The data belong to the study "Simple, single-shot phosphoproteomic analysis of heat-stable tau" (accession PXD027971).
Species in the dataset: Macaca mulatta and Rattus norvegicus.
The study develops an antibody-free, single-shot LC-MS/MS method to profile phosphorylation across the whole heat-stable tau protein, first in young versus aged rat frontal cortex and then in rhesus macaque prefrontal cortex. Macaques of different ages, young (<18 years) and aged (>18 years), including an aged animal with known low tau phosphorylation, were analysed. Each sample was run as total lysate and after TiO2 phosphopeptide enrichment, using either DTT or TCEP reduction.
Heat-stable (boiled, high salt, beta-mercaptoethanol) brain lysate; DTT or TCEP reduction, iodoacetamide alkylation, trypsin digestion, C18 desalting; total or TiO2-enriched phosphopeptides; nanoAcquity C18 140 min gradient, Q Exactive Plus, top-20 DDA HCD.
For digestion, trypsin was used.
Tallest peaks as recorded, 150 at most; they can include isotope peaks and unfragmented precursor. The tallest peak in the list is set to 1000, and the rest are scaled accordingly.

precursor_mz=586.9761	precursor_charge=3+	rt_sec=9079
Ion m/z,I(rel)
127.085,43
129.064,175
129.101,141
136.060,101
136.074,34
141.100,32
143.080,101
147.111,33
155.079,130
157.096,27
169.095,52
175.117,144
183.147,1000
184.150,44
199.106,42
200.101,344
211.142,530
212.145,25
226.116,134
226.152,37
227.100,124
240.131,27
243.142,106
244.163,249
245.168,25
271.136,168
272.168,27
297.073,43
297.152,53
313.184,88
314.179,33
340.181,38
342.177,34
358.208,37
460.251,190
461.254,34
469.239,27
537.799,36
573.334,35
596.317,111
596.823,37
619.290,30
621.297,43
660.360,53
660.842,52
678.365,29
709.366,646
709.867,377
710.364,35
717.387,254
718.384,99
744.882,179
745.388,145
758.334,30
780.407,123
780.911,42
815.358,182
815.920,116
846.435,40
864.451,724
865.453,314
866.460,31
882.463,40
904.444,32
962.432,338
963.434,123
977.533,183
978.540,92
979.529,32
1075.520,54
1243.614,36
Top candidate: GAAAAPELSALEEAFRR (0.99)
Chemical formula: C76H123N23O25
Calculated mass: 1757.9060 Da
Error: +0.2 ppm
Intensity explained: 32%
Bonds covered: 8 of 16
Specificity: one end was not made by the enzyme
Peak assignments:
y_12 2+	709.37
y_12 2+ isotope	709.87
b_3	200.10
y_13 2+	744.88
b_2	129.06
b_4	271.14
y_13 2+ isotope	745.39
y_1	175.12
y_14 2+	780.41
y_15 2+	815.92
y_10 2+	596.32
a_4	243.14
y_11 2+	660.84
y_14 2+ isotope	780.91
internal PEL	340.18
y_10 2+ isotope	596.82
y_12 2+ 2nd isotope	710.36
b_5	342.18
a_5	314.18
y_5	678.37
internal AAP	240.13